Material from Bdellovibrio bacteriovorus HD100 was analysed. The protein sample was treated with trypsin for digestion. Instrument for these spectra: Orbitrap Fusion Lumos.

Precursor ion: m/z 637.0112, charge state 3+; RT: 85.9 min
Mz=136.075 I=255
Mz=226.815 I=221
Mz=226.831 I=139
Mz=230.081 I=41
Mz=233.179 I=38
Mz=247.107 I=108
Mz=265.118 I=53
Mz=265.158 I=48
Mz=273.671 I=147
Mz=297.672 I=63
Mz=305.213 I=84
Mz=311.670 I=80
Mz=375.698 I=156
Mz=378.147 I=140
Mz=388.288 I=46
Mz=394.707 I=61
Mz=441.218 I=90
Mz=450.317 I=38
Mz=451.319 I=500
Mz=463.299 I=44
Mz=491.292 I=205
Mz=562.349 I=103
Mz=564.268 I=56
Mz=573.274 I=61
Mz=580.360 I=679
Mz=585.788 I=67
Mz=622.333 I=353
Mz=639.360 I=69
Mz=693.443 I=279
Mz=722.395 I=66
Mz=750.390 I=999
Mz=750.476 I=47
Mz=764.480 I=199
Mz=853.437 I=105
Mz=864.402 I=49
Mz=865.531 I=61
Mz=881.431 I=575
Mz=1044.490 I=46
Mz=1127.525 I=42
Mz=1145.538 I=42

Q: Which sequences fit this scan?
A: [+304.2071]-WMQMYTALEK[+304.2071] - 0.99

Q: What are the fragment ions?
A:
136.075 → Imm-Y
247.107 → internal-YT-H2O
265.118 → internal-YT
305.213 → tag ion
451.319 → y1
463.299 → a1
491.292 → b1
562.349 → y2-H2O
580.360 → y2
622.333 → b2
693.443 → y3
722.395 → a3
750.390 → b3
764.480 → y4
853.437 → a4
864.402 → b4-NH3
865.531 → y5
881.431 → b4
1044.490 → b5
1127.525 → b6-H2O
1145.538 → b6

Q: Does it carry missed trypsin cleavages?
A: None.